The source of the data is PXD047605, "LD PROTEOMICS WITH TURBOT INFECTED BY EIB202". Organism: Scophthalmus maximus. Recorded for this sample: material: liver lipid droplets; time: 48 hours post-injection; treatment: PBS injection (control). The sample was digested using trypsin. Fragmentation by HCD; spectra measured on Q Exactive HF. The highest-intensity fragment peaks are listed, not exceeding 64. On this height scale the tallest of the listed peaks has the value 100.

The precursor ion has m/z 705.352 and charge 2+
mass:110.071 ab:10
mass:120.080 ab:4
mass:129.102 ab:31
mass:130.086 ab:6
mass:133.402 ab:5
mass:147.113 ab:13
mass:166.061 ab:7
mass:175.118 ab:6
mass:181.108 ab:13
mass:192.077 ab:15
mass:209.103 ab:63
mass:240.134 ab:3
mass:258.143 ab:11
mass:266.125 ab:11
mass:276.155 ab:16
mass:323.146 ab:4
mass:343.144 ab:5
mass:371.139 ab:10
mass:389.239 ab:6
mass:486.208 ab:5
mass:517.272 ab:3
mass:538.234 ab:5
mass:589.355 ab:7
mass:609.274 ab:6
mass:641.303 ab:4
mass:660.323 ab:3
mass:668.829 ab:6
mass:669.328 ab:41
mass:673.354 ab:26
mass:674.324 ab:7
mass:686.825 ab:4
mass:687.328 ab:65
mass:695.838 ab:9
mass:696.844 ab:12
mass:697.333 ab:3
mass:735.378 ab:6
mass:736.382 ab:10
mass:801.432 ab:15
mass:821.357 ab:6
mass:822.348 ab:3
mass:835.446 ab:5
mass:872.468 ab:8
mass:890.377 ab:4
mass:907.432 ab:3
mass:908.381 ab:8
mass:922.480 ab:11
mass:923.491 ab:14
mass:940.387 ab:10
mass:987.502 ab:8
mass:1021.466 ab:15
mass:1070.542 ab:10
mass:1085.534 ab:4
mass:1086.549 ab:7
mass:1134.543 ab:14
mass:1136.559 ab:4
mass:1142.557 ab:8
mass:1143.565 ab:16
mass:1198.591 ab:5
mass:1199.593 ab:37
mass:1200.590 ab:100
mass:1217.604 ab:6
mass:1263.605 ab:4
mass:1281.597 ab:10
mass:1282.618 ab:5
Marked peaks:
  120.08 imm. F
  129.10 y1-H2O
  130.09 y1-NH3
  147.11 y1
  258.14 y2-H2O
  276.16 y2
  389.24 y3
  538.23 b4
  589.36 y5
  609.27 b5
  641.30 y11²⁺
  673.35 precursor-CH4SO²⁺
  696.84 precursor-NH3²⁺
  801.43 y7
  821.36 b7
  872.47 y8
  890.38 b8-H2O
  908.38 b8
  987.50 y9
  1021.47 b9
  1070.54 y10-CH4SO
  1134.54 b10
  1199.59 b11-CH4SO
  1217.60 y11-CH4SO
  1263.61 b11
  1281.60 y11
Sequence: KFM[Oxidation]DAPDSLIEK
How sure: very high
Other possibilities: none
PTMs: oxidation on M3
Calculated mass: 1408.6908 Da
Bonds covered: 9 of 11
Observed mass: 1408.689 Da
Stretches of unproven order: F2-M3, P6-D7